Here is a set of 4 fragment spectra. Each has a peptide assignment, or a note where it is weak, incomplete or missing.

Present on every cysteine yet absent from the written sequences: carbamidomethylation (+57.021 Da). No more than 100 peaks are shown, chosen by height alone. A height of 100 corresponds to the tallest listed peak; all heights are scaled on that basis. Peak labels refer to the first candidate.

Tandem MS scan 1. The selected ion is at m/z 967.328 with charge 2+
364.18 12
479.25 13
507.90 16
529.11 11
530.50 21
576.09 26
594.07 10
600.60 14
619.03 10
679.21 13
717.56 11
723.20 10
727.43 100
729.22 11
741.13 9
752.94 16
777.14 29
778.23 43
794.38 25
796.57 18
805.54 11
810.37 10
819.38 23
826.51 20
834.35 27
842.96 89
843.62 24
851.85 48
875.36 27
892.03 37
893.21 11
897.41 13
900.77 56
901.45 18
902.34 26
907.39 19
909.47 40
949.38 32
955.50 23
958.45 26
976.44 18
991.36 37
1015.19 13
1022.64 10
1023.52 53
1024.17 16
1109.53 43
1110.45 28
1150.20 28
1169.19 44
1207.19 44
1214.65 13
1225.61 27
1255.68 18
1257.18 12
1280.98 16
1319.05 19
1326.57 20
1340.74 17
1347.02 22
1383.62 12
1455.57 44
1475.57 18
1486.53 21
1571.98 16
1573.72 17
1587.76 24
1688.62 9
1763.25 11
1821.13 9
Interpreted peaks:
364.18	y3
479.25	y4
576.09	y5-H2O
594.07	y5
727.43	b6
794.38	b14-H3PO4++
796.57	b7-H3PO4
819.38	y14-H3PO4++
851.85	b15-H3PO4++
900.77	b15++
958.45	precursor-H2O++
1023.52	b8
1109.53	y10-H3PO4
1207.19	y10
1225.61	b10
1340.74	b11
1455.57	b12
1587.76	b14-H3PO4
ID: VVYHEVS(+79.97)ESDDDDDDD, favoured, 75%; VVYHEVSES(+79.97)DDDDDDD, outside chance, 20%

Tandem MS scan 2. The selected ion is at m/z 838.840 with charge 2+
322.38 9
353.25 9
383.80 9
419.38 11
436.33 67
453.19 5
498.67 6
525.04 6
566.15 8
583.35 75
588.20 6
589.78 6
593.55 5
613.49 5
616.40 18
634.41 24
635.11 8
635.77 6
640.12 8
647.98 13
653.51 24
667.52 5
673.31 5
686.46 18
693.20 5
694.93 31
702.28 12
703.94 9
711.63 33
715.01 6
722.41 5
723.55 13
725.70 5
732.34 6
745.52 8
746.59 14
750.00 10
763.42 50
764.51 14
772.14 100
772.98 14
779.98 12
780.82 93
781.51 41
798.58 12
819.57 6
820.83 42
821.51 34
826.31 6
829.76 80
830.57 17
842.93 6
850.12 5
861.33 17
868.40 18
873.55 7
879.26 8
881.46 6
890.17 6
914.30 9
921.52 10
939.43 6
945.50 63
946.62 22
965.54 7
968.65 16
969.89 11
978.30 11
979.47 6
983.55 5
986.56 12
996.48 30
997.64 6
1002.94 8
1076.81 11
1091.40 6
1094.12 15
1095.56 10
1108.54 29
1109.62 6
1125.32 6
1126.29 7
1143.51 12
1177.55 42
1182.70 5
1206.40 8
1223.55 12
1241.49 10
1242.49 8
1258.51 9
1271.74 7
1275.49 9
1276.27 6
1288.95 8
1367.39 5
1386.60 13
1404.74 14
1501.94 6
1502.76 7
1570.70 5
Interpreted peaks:
322.38	y2
436.33	y4
583.35	y5
634.41	b6-H3PO4
653.51	y11-H3PO4++
702.28	y11++
703.94	y12-H3PO4++
781.51	y13++
798.58	y7
829.76	precursor-H2O++
861.33	b7-H2O
868.40	b8-H3PO4
879.26	b7
945.50	y8
946.62	y8 isotope
996.48	b9-H3PO4
997.64	b9-H3PO4 isotope
1108.54	y9
1109.62	y9 isotope
1143.51	b10-H3PO4
1177.55	y10-H3PO4
1223.55	b10-H2O
1241.49	b10
1242.49	b10 isotope
1258.51	y10-NH3
1275.49	y10
1386.60	y11-NH3
1404.74	b13-H3PO4
ID: DGTQS(+79.97)YFSQFGGFR, secure, 98%
Chemical formula: C72H98N19O26P; Bond coverage: 9 of 13; Order not shown by the fragments: G2-T3, S8-Q9, F13-R14

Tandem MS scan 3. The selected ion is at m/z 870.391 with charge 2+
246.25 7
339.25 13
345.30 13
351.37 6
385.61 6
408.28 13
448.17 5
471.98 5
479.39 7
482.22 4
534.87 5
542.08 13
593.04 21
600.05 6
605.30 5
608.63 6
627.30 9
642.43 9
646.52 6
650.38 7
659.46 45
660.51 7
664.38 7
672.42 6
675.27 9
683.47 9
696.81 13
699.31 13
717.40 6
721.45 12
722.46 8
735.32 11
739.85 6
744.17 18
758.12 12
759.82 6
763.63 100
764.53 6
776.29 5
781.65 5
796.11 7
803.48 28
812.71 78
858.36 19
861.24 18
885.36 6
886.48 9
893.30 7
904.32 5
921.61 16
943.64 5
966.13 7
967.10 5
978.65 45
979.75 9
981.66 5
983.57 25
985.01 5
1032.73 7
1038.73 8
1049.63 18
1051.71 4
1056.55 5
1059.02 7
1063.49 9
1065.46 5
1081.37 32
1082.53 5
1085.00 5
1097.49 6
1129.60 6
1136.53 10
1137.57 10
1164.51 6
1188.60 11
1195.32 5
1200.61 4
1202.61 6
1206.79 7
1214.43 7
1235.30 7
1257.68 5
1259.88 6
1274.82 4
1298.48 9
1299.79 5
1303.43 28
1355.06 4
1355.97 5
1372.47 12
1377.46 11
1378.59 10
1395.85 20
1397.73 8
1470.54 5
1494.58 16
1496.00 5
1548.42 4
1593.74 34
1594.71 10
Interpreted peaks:
246.25	y2
339.25	b3-H3PO4
345.30	y3
642.43	y6-NH3
659.46	y6
660.51	y6 isotope
664.38	b6-H3PO4
721.45	b7-H3PO4
744.17	b6-H2O
861.24	precursor-H2O++
921.61	y8
978.65	y9
979.75	y9 isotope
983.57	b9-H3PO4
1049.63	y10
1063.49	b9-H2O
1081.37	b9
1082.53	b9 isotope
1097.49	b10-H3PO4
1136.53	y11
1195.32	b10
1303.43	y12
1377.46	b12-H2O
1470.54	y13
1494.58	b13
1593.74	b14
1594.71	b14 isotope
ID: RIS(+79.97)S(+79.97)SAGFDNTVVVK, favoured, 75%; RIS(+79.97)SS(+79.97)AGFDNTVVVK, outside chance, 20%; RISS(+79.97)S(+79.97)AGFDNTVVVK, outside chance, 5%

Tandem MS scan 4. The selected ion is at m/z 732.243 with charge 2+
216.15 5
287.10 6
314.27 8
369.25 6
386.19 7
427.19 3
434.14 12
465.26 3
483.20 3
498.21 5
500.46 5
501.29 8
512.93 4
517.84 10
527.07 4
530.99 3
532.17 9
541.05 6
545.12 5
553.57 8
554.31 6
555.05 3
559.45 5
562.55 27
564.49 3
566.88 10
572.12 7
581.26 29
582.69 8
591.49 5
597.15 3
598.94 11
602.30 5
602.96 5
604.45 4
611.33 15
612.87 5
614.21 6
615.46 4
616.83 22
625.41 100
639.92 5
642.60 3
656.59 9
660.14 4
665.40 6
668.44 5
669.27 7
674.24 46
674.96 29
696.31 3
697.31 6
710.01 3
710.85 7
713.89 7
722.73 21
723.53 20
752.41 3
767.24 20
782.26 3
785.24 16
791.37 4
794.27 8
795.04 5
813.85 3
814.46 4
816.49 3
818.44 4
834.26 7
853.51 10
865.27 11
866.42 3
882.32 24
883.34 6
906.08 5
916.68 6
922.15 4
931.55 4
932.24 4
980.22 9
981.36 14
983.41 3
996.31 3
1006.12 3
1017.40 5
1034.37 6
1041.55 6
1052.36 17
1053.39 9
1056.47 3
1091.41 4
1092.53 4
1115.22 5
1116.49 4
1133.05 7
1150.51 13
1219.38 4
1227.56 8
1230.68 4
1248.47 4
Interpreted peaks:
287.10	y3-H3PO4
314.27	y2
386.19	b5-H3PO4
434.14	y4-H3PO4
501.29	b6-H3PO4
532.17	y4
572.12	b7-H3PO4
581.26	y5-H3PO4
598.94	b6
611.33	y11-H3PO4++
696.31	y6-H3PO4
767.24	y7-H3PO4 or b8-H2O
785.24	b8
794.27	y6
834.26	b9-H3PO4
865.27	y7
866.42	y7 isotope
882.32	y8-H3PO4
883.34	y8-H3PO4 isotope
932.24	b9
980.22	y8
981.36	b10-H3PO4
983.41	y9-H3PO4
1052.36	b11-H3PO4
1053.39	b11-H3PO4 isotope
1150.51	y10-H3PO4 or b11
1219.38	b12-H3PO4
1248.47	y10
ID: SGAS(+79.97)TDADM(+15.99)FAS(+79.97)K, probable, 95%
Chemical formula: C52H84N14O29P2S; Bond coverage: 7 of 12; Order not shown by the fragments: S1-A3, S4-T5, F10-A11, S12-K13

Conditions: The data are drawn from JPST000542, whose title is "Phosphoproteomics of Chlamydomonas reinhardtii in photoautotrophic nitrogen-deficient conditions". The protease used was trypsin. Acquisition was done on LTQ Orbitrap. MS2 resolution: low (0.5 m/z tolerance).